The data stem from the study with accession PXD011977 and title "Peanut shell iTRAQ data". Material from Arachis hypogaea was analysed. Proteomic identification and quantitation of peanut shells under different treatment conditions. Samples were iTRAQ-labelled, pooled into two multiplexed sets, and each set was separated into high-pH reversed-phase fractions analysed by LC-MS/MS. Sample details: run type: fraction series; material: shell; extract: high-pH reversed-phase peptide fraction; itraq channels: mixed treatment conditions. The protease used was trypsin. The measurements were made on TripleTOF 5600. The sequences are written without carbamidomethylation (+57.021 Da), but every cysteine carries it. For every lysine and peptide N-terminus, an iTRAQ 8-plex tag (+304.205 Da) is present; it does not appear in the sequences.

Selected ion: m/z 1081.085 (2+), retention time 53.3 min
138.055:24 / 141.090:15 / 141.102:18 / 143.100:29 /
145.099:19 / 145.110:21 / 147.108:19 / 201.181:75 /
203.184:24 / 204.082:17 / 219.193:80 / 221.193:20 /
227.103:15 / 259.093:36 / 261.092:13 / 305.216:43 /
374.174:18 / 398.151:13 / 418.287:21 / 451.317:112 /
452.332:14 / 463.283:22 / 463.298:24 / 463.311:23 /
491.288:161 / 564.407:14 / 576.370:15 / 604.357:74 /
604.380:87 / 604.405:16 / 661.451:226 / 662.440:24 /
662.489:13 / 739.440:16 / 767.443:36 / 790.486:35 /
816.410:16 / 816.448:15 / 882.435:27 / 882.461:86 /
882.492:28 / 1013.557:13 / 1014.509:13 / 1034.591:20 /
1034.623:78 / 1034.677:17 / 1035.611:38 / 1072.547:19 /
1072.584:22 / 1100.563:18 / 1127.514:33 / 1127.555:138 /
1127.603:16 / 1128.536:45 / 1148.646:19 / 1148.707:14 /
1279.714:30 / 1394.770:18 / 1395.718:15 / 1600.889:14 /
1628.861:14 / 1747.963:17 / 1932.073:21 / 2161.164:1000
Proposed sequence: WIYDMNPFEPLK
Confidence: 99%
Other contenders: none
Molecular formula: C89[13C]14H153N21[15N]2O25S
Calculated mass: 2160.1539 Da
Matched intensity: 67%
Backbone bonds with an ion: 10 of 11
Order taken from the database: P7-F8
Identified fragments: intact tag 305.22, internal-PFE 374.17, y1 451.32, a1 463.30, b1 491.29, y2 564.41, a2 576.37, b2 604.38, y3 661.45, a3 739.44, b3 767.44, y4 790.49, b4 882.46, y6 1034.62, precursor-NH3++ 1072.58, b6 1127.56, y7 1148.65, y8 1279.71, precursor 2161.16